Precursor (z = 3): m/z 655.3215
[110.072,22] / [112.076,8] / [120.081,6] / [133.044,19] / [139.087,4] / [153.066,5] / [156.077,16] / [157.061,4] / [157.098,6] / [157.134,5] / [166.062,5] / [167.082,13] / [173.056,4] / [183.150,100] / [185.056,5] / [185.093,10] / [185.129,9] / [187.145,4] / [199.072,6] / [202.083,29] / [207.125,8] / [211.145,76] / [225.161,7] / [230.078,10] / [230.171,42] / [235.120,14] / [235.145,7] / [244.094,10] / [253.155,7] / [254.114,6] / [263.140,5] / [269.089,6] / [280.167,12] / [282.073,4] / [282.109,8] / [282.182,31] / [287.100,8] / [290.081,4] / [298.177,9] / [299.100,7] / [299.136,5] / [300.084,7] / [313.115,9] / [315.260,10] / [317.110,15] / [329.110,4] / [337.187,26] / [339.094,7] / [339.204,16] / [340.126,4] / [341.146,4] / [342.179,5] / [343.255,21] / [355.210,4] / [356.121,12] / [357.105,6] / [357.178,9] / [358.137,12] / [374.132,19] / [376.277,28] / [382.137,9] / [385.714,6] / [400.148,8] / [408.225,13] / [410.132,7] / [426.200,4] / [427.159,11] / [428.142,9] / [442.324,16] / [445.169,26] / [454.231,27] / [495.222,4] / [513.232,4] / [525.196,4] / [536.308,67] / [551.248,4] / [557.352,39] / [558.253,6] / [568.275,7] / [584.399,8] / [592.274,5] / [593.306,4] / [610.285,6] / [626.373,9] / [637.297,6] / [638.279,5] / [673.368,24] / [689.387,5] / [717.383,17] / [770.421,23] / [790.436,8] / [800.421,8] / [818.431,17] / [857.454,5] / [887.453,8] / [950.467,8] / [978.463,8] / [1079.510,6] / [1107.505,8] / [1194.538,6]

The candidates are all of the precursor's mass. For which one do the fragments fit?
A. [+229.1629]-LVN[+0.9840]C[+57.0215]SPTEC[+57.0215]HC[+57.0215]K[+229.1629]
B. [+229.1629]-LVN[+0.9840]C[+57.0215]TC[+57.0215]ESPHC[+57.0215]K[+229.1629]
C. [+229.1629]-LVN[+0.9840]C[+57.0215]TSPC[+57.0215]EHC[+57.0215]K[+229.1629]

B, sequence [+229.1629]-LVN[+0.9840]C[+57.0215]TC[+57.0215]ESPHC[+57.0215]K[+229.1629].

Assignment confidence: 0.99
Fragment assignments: {"imm H": 110.072, "imm C(cam)": 133.044, "cleaved tag": 230.171, "a1": 315.260, "y3^2+": 337.187, "b1": 343.255, "y1": 376.277, "y4^2+": 385.714, "b2": 442.324, "y2": 536.308, "b3": 557.352, "y3": 673.368, "a4": 689.387, "b4": 717.383, "y4": 770.421, "a5": 790.436, "b5-18": 800.421, "b5": 818.431, "y5": 857.454, "a6": 950.467, "b6": 978.463, "a7": 1079.510, "b7": 1107.505, "b8": 1194.538}